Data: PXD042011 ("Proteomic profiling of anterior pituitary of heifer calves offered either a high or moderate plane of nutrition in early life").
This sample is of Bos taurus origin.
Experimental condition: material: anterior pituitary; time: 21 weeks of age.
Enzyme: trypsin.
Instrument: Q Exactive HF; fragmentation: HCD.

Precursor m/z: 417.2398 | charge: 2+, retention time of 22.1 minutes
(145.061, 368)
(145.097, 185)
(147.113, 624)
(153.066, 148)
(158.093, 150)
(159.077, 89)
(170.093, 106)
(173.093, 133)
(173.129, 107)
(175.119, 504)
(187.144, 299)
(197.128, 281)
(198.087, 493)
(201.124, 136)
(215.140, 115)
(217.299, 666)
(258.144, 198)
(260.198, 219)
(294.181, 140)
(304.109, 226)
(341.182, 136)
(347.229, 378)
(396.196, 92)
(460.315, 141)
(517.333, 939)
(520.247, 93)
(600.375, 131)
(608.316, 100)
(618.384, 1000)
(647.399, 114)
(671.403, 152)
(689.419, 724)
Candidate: GSATGLSLK
Match confidence: very strong
Alternatives: none
Modified residues: none | Molecular formula: C35H64N10O13 | Theoretical neutral mass: 832.4654 Da | Precursor mass error: -0.5 ppm | Intensity explained: 65% | Bond coverage: 7 of 8 | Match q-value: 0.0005 | Order not shown by the fragments: G1-S2
Fragment assignments: 145.061 = b2, 145.097 = internal AT-28, 147.113 = y1, 159.077 = internal SA, 173.093 = internal AT, 173.129 = internal LS-28, 198.087 = b3-18, 201.124 = internal LS, 258.144 = internal GLS, 260.198 = y2, 347.229 = y3, 460.315 = y4, 517.333 = y5, 600.375 = y6-18, 618.384 = y6, 671.403 = y7-18, 689.419 = y7